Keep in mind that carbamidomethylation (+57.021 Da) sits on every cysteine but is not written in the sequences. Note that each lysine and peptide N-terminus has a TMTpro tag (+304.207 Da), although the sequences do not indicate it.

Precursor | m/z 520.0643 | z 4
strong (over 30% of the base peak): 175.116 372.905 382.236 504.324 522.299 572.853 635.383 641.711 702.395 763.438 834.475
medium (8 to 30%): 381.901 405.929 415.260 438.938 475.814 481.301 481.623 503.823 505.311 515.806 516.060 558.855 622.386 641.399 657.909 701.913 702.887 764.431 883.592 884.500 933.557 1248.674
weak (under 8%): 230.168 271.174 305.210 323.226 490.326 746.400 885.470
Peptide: VKGGGHVAQIYAIR
Probability: 0.99
PTMs: only the fixed ones | Molecular formula: C82[13C]14H159N23[15N]4O23 | Precursor error: -8.3 ppm | Explained intensity: 61% | Backbone bonds with an ion: 8 of 13 | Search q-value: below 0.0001 | Species: Homo sapiens | Measured neutral mass: 2076.228 Da
Labelled peaks:
y1 +R	175.116
y4 +YAI	522.299
y5 +I	635.383
y6 +Q	763.438
y7 +A	834.475
b4^2+	475.814
b5^2+ +G	504.324
b6^2+ +H	572.853
b6^3+	382.236
b7^2+ +V	622.386
b7^3+	415.260
b8^2+ +A	657.909
b8^3+	438.938
b9^3+ +Q	481.623
y2-NH3	271.174
prec-NH3^4+	515.806
internal KG	490.326
whole tag	305.210
prec-NH3^4+ iso1	516.060

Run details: Species listed for the study: Homo sapiens and Bos taurus. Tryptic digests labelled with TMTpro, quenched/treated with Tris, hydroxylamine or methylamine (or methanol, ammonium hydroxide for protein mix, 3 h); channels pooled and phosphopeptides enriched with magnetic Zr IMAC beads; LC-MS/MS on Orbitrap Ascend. Recorded for this sample: strain: Expi293; material: cell line tryptic peptides; treatment: Tris quench. Digested with trypsin. Instrument: Orbitrap Ascend (fragmentation by HCD).